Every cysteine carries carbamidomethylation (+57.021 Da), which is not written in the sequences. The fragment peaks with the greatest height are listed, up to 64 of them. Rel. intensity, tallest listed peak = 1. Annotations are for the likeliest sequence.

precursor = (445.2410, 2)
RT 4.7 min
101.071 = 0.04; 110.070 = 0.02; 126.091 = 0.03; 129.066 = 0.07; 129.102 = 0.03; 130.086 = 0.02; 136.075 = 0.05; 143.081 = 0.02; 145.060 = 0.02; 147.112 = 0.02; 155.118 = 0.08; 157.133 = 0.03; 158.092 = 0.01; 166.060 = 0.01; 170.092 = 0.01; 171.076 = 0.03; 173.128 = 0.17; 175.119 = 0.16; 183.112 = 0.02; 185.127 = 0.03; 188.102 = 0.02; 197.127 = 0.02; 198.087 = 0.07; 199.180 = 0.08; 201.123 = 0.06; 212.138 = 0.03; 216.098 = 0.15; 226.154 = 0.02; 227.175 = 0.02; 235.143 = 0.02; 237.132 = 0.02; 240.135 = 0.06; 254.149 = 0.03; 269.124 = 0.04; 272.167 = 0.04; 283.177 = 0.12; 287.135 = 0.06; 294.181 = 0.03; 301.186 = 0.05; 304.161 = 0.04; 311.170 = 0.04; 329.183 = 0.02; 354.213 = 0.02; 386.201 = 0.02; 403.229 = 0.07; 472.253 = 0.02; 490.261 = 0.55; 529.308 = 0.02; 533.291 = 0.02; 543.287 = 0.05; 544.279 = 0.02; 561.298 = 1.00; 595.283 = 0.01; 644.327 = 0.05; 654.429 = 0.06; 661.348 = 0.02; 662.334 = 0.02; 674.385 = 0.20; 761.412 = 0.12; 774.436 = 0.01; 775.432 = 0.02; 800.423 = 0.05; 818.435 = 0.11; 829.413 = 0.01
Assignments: a2 (101.071), b2 (129.066), int(GS) (145.060), int(LA-28) (157.133), y1-17 (158.092), int(SL-28) (173.128), y1 (175.119), int(SL-18) (183.112), int(LA) (185.127), a3 (188.102), b3-18 (198.087), int(SL) (201.123), b3 (216.098), y2-17 (287.135), a4 (301.186), y2 (304.161), b4-18 (311.170), b4 (329.183), y3-17 (386.201), y3 (403.229), y4-18 (472.253), y4 (490.261), y5-18 (543.287), y5 (561.298), y6 (674.385), y7 (761.412), y8-18 (800.423), y8 (818.435)
Ranked matches:
- AGSLASVER (confidence 99%)
Modified residues: none | Chemical formula: C36H64N12O14 | Calculated monoisotopic mass: 888.4665 Da | Precursor mass error: +1.1 ppm | Explained intensity: 74% | Bonds covered: 8 of 8 | Stretches of unproven order: none

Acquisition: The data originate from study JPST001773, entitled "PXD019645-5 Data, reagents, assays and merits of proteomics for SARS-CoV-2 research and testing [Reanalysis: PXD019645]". Cleaved with trypsin. The mass spectrometer used for acquisition was Orbitrap Fusion Lumos.